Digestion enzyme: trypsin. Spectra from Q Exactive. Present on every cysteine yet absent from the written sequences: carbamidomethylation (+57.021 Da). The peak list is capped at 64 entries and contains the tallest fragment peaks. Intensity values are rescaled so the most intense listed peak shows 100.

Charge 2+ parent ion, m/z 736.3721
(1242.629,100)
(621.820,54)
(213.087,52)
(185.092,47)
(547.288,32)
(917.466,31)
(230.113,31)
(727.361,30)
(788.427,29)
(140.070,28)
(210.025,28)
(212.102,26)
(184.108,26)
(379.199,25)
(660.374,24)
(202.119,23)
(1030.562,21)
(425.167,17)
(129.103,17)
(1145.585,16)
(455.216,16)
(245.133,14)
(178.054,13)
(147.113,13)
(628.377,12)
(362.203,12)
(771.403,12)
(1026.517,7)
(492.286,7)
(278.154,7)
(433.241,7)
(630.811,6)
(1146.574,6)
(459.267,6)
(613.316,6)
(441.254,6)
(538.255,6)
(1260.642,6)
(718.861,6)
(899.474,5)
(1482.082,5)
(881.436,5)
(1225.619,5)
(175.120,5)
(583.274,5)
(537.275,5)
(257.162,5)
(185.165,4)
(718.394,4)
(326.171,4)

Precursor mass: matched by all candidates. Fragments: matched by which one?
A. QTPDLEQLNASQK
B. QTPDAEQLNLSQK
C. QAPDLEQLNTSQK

Answer: A (QTPDLEQLNASQK). Matches among the b and y ions: 12 for A, 7 for B and 2 for C.

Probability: 99%
Peak labels: 129.10 [y1-H2O]; 147.11 [y1]; 202.12 [a2]; 212.10 [b2-H2O]; 213.09 [b2-NH3]; 230.11 [b2]; 257.16 [y2-H2O]; 326.17 [int PDL]; 362.20 [y3]; 425.17 [b4-NH3]; 433.24 [y4]; 455.22 [int PDLE]; 537.28 [b5-H2O]; 538.26 [b5-NH3]; 547.29 [y5]; 583.27 [int PDLEQ]; 613.32 [y11-NH3++]; 621.82 [y11++]; 660.37 [y6]; 727.36 [precursor-H2O++]; 771.40 [y7-NH3]; 788.43 [y7]; 899.47 [y8-H2O]; 917.47 [y8]; 1030.56 [y9]; 1145.59 [y10]; 1225.62 [y11-NH3]; 1242.63 [y11]